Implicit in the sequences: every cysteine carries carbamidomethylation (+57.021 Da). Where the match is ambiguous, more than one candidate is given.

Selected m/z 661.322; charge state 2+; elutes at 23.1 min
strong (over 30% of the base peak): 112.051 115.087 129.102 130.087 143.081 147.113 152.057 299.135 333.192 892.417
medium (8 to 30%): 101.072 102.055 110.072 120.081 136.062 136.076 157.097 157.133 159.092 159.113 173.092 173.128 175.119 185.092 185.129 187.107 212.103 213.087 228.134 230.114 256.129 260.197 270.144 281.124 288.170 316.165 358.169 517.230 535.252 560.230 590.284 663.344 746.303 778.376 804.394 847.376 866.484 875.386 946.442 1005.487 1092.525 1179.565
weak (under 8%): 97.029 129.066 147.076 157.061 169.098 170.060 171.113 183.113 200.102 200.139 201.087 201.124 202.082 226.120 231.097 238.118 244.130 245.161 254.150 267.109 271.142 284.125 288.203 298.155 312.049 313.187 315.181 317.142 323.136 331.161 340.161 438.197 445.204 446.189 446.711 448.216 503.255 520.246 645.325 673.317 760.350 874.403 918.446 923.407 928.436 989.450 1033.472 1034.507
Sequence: [+43.0058]-VSSINDKSDWK
Estimated confidence: 0.99
Mods: carbamylation on the N-terminus
Calculated mass: 1320.6310 Da
Protein match: Unconventional myosin-Ic (MYO1C, O00159)
Residues: 275-285
Taxon: Homo sapiens
Neutral mass: 1320.629 Da
Identified fragments: y1 147.113; y2 333.192; y3 448.216; y4 535.252; y5 663.344; y6 778.376; y7 892.417; y7²⁺ 446.711; y8 1005.487; y8²⁺ 503.255; y9 1092.525; y10 1179.565; y10²⁺ 590.284; b1 143.081; b2 230.114; b3 317.142; b9 989.450; y1-H2O 129.102; y1-NH3 130.087; y2-H2O 315.181; y2-NH3 316.165; y7-H2O 874.403; y7-NH3 875.386; y7-NH3²⁺ 438.197; b2-H2O 212.103; b3-H2O 299.135; a1 115.087; internal SI-CO 173.128; internal SI-H2O 183.113; internal IN-CO 200.139; internal SI 201.124; internal IN 228.134; internal DK 244.130; internal DKS 331.161; internal NDK 358.169; internal NDKS 445.204; internal DKSD 446.189; immonium W 159.092

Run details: The specimen is from Homo sapiens. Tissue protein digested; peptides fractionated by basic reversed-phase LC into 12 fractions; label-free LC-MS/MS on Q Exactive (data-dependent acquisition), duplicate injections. Sample conditions: material: lung tissue; clinical group: lung squamous cell carcinoma tumor; method: label-free LC-MS/MS, Q Exactive, basic reversed-phase fractionation; fraction: bRPLC fraction 05. The proteins were cleaved with trypsin. How were the ions fragmented? By HCD.